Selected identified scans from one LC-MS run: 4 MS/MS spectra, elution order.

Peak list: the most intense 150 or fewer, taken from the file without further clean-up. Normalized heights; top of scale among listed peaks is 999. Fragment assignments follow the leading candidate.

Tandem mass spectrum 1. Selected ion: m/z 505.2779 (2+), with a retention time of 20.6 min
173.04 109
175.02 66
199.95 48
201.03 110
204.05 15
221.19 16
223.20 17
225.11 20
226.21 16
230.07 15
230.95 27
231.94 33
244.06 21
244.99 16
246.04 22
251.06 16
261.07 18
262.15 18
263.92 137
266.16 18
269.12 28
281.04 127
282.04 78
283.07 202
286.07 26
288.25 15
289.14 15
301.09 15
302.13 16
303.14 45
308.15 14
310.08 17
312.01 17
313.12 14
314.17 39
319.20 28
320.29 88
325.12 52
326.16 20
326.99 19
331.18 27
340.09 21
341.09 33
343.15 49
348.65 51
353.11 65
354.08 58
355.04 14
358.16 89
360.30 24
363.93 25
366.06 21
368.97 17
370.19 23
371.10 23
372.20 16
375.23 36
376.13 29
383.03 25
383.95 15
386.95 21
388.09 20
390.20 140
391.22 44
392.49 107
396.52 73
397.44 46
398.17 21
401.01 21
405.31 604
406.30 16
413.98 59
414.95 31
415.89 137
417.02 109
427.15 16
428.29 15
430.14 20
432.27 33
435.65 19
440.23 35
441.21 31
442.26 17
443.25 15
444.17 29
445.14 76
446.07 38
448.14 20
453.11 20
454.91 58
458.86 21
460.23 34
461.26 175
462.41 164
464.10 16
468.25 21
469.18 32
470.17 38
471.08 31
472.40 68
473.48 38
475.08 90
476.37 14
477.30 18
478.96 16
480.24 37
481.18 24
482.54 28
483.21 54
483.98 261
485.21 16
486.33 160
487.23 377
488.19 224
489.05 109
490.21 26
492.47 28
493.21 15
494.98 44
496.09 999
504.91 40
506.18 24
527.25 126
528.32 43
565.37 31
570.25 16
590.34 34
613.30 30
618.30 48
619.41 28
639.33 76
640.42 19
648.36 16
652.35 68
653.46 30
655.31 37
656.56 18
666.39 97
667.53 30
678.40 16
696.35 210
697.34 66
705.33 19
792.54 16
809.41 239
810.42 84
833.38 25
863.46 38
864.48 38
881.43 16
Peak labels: [(173.04, "a2"), (201.03, "b2"), (314.17, "b3"), (320.29, "y6 2+"), (353.11, "b4-H2O"), (358.16, "y3"), (405.31, "y8 2+"), (445.14, "y4"), (496.09, "prec-H2O 2+"), (565.37, "b6"), (639.33, "y6"), (640.42, "y6 13C"), (652.35, "b7"), (653.46, "b7 13C"), (696.35, "y7"), (697.34, "y7 13C"), (809.41, "y8"), (810.42, "y8 13C"), (863.46, "b9")]
Sequences that fit: {"TVIGHGSPNK": "99%"}
Share of listed intensity explained: 34% | Neutral mass: 1008.541 Da

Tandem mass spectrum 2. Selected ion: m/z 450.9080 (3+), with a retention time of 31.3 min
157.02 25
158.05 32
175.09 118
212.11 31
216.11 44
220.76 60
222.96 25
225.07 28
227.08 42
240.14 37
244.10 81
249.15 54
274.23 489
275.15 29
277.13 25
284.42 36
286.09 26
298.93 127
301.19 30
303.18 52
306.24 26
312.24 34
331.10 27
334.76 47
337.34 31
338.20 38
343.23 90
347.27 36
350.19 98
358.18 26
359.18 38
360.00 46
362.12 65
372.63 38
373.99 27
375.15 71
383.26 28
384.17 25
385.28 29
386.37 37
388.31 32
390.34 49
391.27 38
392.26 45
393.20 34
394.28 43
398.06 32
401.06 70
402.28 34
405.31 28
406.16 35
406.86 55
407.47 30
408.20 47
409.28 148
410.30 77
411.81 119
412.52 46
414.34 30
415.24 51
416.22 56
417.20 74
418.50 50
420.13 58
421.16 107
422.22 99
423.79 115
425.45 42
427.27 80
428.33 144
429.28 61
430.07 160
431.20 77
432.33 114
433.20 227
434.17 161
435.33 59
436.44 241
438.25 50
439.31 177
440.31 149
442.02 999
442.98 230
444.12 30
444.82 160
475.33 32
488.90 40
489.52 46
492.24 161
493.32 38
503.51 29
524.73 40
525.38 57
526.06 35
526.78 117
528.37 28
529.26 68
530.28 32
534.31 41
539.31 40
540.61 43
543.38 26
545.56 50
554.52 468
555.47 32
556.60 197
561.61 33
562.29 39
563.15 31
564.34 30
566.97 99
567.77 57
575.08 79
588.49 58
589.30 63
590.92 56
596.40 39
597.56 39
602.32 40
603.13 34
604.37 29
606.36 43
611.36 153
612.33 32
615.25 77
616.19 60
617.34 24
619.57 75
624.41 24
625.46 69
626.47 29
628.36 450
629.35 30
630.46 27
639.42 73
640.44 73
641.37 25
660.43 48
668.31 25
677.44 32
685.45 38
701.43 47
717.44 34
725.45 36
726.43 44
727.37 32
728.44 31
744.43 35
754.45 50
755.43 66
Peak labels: [(175.09, "y1"), (298.93, "y5 2+"), (539.31, "y4"), (566.97, "y10 2+"), (755.43, "b7")]
Sequences that fit: {"AFRPPGEGVHQR": "90%"}
Share of listed intensity explained: 4% | Neutral mass: 1349.702 Da

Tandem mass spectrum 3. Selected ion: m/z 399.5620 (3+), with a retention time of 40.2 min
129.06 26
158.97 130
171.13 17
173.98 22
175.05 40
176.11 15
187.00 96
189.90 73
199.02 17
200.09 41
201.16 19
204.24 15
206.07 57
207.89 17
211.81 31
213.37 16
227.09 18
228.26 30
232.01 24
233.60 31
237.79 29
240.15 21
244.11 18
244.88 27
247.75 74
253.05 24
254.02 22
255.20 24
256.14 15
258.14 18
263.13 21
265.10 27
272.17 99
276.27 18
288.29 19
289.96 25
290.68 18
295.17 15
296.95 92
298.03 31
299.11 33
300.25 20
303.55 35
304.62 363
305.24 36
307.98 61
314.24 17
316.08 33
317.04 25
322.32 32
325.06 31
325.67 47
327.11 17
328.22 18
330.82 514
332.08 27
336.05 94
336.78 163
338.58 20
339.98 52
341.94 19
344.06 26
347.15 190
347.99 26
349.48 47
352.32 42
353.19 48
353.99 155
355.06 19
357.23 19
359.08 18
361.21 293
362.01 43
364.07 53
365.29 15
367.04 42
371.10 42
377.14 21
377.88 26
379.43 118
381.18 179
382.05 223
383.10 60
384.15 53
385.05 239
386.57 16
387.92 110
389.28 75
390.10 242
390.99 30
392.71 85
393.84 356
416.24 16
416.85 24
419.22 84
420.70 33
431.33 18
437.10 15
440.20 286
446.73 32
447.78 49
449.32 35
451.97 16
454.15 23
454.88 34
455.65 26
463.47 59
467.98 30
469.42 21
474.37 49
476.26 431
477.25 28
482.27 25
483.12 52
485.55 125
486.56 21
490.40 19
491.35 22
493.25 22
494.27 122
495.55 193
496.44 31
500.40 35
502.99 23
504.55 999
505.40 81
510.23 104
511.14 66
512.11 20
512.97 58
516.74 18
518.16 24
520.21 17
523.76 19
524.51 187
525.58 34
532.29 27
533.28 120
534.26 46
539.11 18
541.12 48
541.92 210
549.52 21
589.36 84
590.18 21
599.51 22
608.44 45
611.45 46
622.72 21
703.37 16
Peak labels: [(272.17, "y2"), (304.62, "b5 2+"), (361.21, "b6 2+"), (390.10, "b7 2+"), (393.84, "prec-H2O 3+"), (419.22, "y3"), (476.26, "y4"), (494.27, "b4"), (589.36, "y5"), (590.18, "y5 13C")]
Sequences that fit: {"TRVHNLGFPR": "99%"}
Share of listed intensity explained: 20% | Neutral mass: 1195.664 Da

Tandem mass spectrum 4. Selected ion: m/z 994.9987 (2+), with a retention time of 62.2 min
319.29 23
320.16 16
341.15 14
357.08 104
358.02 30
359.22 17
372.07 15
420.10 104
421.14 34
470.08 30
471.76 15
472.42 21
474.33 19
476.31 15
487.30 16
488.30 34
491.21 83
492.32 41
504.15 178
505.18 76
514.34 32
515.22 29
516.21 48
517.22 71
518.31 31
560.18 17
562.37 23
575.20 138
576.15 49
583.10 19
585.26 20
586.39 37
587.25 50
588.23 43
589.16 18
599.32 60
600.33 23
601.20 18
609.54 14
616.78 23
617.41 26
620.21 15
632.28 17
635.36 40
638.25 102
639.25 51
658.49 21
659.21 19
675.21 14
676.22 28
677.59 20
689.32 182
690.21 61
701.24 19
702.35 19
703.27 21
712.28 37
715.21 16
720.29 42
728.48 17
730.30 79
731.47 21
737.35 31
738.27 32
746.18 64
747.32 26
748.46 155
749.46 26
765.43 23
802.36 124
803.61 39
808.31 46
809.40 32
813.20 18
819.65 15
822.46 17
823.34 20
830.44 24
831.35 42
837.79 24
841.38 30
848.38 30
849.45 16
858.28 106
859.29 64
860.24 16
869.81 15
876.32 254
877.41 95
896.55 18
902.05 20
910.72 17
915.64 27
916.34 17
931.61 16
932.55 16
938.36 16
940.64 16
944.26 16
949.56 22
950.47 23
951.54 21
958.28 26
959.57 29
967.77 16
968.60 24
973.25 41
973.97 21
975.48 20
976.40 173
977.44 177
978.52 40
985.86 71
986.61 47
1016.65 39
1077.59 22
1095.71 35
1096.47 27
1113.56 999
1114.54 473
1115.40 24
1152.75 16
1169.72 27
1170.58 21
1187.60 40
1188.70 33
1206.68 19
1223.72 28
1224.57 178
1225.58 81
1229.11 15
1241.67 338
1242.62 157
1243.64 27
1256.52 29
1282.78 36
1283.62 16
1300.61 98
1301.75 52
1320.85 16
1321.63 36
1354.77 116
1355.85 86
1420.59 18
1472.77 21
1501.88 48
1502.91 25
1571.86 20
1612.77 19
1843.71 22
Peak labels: [(470.08, "b5-H2O"), (517.22, "y5"), (518.31, "y5 13C"), (689.32, "y7"), (690.21, "y7 13C"), (720.29, "a7"), (730.30, "b7-H2O"), (731.47, "b7-H2O 13C"), (748.46, "b7"), (749.46, "b7 13C"), (802.36, "y8"), (848.38, "a8"), (858.28, "b8-H2O"), (876.32, "b8"), (877.41, "b8 13C"), (915.64, "y9"), (1016.65, "y10"), (1113.56, "y11"), (1114.54, "y11 13C"), (1187.60, "b11"), (1188.70, "b11 13C"), (1223.72, "y12-H2O"), (1224.57, "y12-NH3"), (1225.58, "y12-NH3 13C"), (1241.67, "y12"), (1242.62, "y12 13C"), (1300.61, "b12"), (1301.75, "b12 13C"), (1354.77, "y13"), (1355.85, "y13 13C"), (1472.77, "b14"), (1501.88, "y14"), (1502.91, "y14 13C"), (1571.86, "b15")]
Sequences that fit: {"GEGDEFIQPTLIGDVEAAK": "99%"}
Share of listed intensity explained: 52% | Neutral mass: 1987.983 Da

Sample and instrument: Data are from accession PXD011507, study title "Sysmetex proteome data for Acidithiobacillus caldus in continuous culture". Source species: Acidithiobacillus caldus. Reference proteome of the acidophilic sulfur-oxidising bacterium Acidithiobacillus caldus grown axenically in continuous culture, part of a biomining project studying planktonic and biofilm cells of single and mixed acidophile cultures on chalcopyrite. The sample: strain: DSM 8584; genome: GCF_000175575.2; setting: axenic continuous culture, 38 °C; medium: Mackintosh basal salt medium with 5 mM potassium tetrathionate, pH 2.0. enzyme=trypsin. The instrument in this experiment was LTQ Orbitrap Elite; ions were fragmented by CID. Fragment masses are of low resolution, good to about 0.5 m/z.